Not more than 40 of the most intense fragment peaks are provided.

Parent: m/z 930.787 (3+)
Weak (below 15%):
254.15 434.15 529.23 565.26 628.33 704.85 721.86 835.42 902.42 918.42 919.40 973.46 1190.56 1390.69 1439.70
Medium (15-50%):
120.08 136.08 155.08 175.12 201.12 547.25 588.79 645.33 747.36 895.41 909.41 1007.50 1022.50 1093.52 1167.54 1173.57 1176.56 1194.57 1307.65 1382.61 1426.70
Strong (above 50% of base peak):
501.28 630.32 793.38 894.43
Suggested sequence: LPEPSC[Carbamidomethyl]PQLATLTSQC[Carbamidomethyl]LTYEPTQR
Chance of being right: 99%
Not ruled out: none found
Calculated monoisotopic mass: 2789.3364 Da; Matched intensity: 60%; Protein match: Non-receptor tyrosine-protein kinase TYK2 (TYK2, P29597)
Peak identities: 136.08: Imm-Y | 175.12: y1 | 501.28: y4 | 630.32: y5 | 793.38: y6 | 894.43: y7 | 909.41: b8 | 1007.50: y8 | 1022.50: b9 | 1093.52: b10 | 1167.54: y9 | 1176.56: b11-H2O | 1194.57: b11 | 1307.65: b12 | 1382.61: y11 | 1390.69: b13-H2O

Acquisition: Origin (species): Homo sapiens. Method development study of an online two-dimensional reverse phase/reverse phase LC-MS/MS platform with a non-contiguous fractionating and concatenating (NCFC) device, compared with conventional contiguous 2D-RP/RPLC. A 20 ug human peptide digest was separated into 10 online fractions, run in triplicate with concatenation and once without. Recorded for this sample: fraction: 09. Digested with trypsin. Fragmentation mode: HCD.